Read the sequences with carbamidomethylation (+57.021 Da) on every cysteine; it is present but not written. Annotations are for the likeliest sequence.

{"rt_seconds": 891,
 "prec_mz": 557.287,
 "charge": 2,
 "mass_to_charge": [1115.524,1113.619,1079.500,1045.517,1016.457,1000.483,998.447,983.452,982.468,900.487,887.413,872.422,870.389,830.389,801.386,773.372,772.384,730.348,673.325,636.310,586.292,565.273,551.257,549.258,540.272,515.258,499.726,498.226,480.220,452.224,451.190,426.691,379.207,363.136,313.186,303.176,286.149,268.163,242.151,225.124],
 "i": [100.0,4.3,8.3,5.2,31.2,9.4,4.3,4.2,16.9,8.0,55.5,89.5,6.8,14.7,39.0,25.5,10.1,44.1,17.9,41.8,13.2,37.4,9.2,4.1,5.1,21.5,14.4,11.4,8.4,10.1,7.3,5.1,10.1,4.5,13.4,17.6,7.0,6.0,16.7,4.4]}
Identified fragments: {"303.176": "y(2) +QR", "515.258": "y(4) +PD", "586.292": "y(5) +A", "673.325": "y(6) +S", "730.348": "y(7) +G", "801.386": "y(8) +A", "872.422": "y(9) +A", "1000.483": "y(10) +Q", "242.151": "b(2) +LQ", "313.186": "b(3) +A", "286.149": "y(2)-NH3", "498.226": "y(4)-NH3", "982.468": "y(10)-H2O", "983.452": "y(10)-NH3", "225.124": "b(2)-NH3"}
Ranked matches:
* LQAAGSAPDQR (99%)
Modified residues: none
Matched intensity: 43%
Backbone bonds with an ion: 8 of 10
Precursor neutral mass: 1112.559 Da
Likely interfering peptide: VEGGHAGEFGR (2+, m/z 558.27): y(3) 379.207, b(5) 480.220, b(6) 551.257, y(5) 565.273, y(6) 636.310, y(7) 773.372, y(8) 830.389, y(9) 887.413, y(10) 1016.457

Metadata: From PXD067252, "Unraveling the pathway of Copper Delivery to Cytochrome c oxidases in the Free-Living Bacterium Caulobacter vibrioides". Biological source: Caulobacter vibrioides NA1000. The sample: strain: NA1000; material: whole cells. Proteins were subjected to digestion with trypsin. The measurements were made on timsTOF Pro.